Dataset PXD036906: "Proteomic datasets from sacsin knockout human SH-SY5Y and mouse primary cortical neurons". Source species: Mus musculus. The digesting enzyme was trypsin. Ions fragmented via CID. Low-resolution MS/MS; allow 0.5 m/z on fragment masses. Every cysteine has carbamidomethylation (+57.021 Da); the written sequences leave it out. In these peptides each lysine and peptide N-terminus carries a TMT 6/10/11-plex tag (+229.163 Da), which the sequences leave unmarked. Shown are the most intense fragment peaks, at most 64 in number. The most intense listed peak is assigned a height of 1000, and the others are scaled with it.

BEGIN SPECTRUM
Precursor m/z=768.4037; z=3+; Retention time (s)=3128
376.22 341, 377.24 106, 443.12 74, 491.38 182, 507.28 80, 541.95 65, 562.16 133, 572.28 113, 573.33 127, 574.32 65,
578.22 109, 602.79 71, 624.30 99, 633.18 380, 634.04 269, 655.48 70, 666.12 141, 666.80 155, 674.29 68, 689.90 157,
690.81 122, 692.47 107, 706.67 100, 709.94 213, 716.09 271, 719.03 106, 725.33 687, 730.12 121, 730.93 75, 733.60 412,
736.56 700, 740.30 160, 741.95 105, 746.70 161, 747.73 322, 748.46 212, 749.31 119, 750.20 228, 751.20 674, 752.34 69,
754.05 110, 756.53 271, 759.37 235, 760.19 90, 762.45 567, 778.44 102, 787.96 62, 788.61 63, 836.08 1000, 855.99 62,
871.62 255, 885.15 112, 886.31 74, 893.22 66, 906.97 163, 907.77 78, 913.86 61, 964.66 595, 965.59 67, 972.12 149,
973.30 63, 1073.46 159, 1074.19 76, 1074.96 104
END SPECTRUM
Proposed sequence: RGFGFVYFQSHDAADK - very high, 99%
Molecular formula: C101[13C]8H157N25[15N]2O28 | Theoretical neutral mass: 2302.1900 Da | Explained intensity: 40% | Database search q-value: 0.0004 | Protein's organism: Mus musculus | Neutral mass: 2302.189 Da | Order not shown by the fragments: R1-Y7, F8-Q9
Fragment annotation:
  376.22 y1
  377.24 y1 13C
  491.38 y2
  541.95 y8-H2O 2+
  562.16 y3
  572.28 b3-H2O or y13 3+
  573.33 b3-NH3
  624.30 y9 2+
  633.18 y4
  666.80 b9 2+
  709.94 b10 2+
  748.46 y5
  749.31 y5 13C
  762.45 precursor-H2O 3+
  778.44 b11 2+
  836.08 b12 2+
  871.62 b13 2+
  906.97 b14 2+
  964.66 b15 2+